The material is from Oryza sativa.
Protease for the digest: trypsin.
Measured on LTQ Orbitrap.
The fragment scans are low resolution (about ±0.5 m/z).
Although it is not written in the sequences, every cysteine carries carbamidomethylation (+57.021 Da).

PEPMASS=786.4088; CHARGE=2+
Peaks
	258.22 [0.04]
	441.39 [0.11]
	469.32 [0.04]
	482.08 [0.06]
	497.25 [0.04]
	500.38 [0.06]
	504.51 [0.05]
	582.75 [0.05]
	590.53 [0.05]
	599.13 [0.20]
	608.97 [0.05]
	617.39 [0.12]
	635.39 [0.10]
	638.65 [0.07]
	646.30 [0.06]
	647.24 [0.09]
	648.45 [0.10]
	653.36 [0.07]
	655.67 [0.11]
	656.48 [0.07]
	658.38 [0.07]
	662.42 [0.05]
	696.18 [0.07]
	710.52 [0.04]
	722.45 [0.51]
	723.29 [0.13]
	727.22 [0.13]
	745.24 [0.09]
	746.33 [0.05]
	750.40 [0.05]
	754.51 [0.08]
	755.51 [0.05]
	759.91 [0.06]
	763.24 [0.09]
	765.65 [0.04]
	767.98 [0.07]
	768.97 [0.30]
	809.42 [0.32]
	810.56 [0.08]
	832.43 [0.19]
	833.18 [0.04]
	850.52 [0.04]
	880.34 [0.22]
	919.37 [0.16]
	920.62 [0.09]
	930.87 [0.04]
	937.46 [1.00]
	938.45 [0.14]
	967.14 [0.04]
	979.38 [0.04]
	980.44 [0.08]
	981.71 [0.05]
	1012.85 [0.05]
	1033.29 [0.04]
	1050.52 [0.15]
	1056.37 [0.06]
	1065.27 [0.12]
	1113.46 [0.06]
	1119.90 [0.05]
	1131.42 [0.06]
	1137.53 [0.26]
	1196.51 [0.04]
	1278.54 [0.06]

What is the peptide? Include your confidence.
{"FTSVSIGASPAIM[+15.9949]FK": 0.99}

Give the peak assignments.
  441.39 y3
  469.32 y9++
  617.39 b6-H2O
  635.39 b6
  662.42 y13++
  722.45 y6
  723.29 y6 M+1
  745.24 b8-H2O
  746.33 b8-H2O M+1
  763.24 b8
  809.42 y7
  810.56 y7 M+1
  832.43 b9-H2O
  850.52 b9
  880.34 y8
  919.37 y9-H2O or a10
  937.46 y9
  938.45 y9 M+1
  1050.52 y10
  1113.46 b12-H2O
  1131.42 b12
  1137.53 y11
  1278.54 b13

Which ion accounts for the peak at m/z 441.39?
At m/z 441.39 the ion is y3, which denotes the last 3 residues (MFK), charge 1+.

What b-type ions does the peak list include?
b6, b8, b9, b12 and b13.

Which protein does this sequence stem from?
phosphoribosylformylglycinamidine synthase (Os05g0104650, B9FM04), residues 1285 to 1299.

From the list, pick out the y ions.
y3, y6, y7, y8, y9, y10, y11 and y13.